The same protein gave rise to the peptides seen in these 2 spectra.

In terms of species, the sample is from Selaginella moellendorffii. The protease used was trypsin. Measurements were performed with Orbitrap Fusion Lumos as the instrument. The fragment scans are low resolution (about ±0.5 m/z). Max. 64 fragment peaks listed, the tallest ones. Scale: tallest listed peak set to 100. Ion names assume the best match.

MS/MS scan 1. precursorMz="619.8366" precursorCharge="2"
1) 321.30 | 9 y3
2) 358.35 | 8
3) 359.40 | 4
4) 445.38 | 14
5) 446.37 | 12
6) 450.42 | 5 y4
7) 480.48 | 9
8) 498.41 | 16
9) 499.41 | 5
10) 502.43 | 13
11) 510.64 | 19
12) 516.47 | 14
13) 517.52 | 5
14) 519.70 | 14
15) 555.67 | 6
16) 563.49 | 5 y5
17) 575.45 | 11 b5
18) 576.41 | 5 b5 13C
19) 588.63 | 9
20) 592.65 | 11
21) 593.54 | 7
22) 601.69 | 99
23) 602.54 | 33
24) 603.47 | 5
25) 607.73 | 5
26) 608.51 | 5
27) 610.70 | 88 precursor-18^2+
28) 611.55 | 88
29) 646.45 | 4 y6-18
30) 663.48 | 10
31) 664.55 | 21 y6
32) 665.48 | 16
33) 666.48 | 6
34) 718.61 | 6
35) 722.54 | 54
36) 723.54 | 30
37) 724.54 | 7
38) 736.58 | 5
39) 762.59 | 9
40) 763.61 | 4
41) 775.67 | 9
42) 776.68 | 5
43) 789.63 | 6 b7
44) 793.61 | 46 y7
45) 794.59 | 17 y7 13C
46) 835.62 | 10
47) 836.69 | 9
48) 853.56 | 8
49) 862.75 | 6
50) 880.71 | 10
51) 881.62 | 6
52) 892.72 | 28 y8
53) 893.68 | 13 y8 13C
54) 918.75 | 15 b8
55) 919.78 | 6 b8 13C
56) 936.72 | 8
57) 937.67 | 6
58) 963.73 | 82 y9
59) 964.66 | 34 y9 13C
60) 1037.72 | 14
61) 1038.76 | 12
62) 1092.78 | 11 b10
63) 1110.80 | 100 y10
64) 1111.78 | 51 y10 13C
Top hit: KFAVETIESSK
Match confidence: 99%
Next best: none

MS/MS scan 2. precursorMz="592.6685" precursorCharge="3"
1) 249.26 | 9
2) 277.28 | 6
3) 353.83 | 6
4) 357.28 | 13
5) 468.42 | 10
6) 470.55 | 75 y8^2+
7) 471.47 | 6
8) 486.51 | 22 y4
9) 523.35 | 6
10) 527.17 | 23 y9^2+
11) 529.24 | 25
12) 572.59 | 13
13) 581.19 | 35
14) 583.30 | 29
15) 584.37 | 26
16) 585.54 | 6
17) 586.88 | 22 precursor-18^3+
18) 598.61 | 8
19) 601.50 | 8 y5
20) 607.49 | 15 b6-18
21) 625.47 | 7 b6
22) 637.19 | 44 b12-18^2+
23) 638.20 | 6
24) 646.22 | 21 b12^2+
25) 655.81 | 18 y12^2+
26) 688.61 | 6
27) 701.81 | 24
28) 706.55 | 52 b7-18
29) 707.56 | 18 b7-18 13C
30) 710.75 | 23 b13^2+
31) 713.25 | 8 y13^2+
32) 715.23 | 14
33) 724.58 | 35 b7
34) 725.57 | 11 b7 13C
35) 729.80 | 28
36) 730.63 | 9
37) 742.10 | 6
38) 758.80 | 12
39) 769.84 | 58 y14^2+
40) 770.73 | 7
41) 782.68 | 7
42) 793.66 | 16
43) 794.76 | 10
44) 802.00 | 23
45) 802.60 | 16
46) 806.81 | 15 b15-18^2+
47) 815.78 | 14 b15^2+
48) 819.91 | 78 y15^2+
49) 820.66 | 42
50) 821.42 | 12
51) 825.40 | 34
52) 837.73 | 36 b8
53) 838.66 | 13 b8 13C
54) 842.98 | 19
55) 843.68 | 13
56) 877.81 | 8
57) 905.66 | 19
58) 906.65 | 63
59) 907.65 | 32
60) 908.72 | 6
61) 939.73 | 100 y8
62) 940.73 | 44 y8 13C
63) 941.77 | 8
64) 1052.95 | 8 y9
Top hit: HTLDASVLPLKDEPLK
Match confidence: 99%
Next best: none

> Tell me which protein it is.
Protein disulfide-isomerase (SELMODRAFT_142613, D8R0G0).

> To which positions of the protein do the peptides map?
HTLDASVLPLKDEPLK (189-204), KFAVETIESSK (329-339).

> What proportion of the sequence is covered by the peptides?
Covered residues: 27/493 (5%).